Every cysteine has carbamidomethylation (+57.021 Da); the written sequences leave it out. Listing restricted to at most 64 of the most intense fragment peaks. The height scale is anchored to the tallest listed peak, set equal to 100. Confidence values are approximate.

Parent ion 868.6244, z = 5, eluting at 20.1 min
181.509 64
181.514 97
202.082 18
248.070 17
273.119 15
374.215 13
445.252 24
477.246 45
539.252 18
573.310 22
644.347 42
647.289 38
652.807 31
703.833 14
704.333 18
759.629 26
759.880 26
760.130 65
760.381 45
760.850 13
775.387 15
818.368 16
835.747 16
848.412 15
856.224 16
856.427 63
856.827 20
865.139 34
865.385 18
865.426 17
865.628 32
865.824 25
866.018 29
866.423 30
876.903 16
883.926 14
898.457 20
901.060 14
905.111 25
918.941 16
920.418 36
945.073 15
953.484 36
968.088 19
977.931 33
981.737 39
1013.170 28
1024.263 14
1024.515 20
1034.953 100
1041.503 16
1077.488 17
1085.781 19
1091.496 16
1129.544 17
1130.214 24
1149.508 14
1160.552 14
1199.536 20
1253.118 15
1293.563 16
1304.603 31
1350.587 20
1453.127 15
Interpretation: SCVAHDAVVLHDPLNHAAIYDM[+15.9949]VPRPPEQHPGNSYLFR
How sure: possible
Measured neutral mass: 4338.086 Da
Marked peaks:
* 248.070 = b2
* 477.246 = y8++
* 652.807 = b12++
* 856.427 = y7
* 918.941 = b17++
* 953.484 = y8
* 1129.544 = b30+++
* 1304.603 = b12

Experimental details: The sample originates from Chlamydomonas reinhardtii. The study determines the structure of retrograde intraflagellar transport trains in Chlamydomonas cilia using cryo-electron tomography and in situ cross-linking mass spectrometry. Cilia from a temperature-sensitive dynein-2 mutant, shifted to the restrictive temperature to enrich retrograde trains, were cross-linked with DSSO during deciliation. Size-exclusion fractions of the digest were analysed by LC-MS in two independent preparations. Conditions of this sample: strain: CC-4422 (dhc1b-3, mt+); genotype: dhc1b-3 temperature-sensitive dynein-2 heavy chain mutant; material: cilia; treatment: 34 °C for 10 hours, in situ DSSO cross-linking; medium: Tris-acetate-phosphate (TAP); extract: DSSO cross-linked peptides, size exclusion chromatography fraction; fraction: SEC A4. Proteolysis: trypsin. The instrument was Orbitrap Eclipse.